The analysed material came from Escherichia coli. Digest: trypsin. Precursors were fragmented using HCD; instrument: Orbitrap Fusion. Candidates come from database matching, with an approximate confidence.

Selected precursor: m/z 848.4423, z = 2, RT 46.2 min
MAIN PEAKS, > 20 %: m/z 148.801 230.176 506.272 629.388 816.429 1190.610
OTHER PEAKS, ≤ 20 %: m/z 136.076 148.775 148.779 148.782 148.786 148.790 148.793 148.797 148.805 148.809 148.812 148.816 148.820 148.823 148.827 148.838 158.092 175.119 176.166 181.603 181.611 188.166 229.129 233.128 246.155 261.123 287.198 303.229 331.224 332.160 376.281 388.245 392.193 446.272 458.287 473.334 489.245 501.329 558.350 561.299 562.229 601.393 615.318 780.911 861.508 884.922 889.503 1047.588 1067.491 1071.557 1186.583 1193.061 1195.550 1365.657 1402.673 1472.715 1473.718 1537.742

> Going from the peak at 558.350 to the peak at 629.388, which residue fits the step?
Here the gap is 71.038, a match for alanine (A) with its residue mass of 71.037.

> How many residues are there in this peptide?
Length: 13 residues.

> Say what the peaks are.
136.08	immonium Y
158.09	y1-17
175.12	y1
229.13	y2-17
233.13	int(PY-28)
246.16	y2
261.12	int(PY)
303.23	a1
331.22	b1
332.16	int(APY)
388.25	b2
392.19	y3-17
473.33	a3
489.25	y4-17
501.33	b3
506.27	y4
558.35	b4
562.23	int(PYWD)
601.39	a5
629.39	b5
861.51	a7
889.50	b7
1067.49	y8
1190.61	b9
1195.55	y10
1365.66	y12

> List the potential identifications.
[TMT6plex]-TGLGAPYWDPYAR - 99%